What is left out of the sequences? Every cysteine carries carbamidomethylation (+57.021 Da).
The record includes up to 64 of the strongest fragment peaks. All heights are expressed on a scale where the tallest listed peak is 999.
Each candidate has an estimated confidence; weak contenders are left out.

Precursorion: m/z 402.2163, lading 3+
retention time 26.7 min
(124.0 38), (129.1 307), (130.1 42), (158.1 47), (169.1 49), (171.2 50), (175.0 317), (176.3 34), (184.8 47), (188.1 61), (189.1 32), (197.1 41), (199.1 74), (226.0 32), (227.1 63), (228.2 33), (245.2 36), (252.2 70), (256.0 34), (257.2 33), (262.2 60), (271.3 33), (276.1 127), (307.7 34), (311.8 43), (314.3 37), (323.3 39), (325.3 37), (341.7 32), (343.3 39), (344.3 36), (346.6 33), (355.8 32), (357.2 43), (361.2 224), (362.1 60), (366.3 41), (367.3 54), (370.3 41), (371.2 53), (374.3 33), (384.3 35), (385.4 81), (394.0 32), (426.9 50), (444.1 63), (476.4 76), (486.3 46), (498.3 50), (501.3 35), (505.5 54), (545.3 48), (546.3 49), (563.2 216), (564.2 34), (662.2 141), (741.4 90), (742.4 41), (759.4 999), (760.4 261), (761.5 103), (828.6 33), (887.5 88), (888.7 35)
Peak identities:
ion	m/z
b2	171.2
y1	175.0
y2	262.2
y3-H2O	343.3
y3	361.2
y3 13C	362.1
y4	476.4
y5	563.2
y5 13C	564.2
y6	662.2
y7-H2O	741.4
y7-H2O 13C	742.4
y7	759.4
y7 13C	760.4
y8	887.5
y8 13C	888.7
What it could be:
* LGM[+15.9949]KPVSDVSR (0.99)
Error: -0.9 ppm; Bonds covered: 9 of 10; Precursor neutral mass: 1203.627 Da; Residues the ladder does not order: L1-G2

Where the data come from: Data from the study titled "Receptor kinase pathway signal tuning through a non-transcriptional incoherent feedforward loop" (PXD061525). Organism(s): Arabidopsis thaliana. Sample details: treatment: CLE45 peptide; material: roots; dose: 20 nM; time: 3 h treatment; extract: anti-GFP immunoprecipitate, gel lane 15-250 kDa. Digestion: trypsin. Analysis was carried out on Orbitrap Fusion. MS2 resolution: low (0.5 m/z tolerance).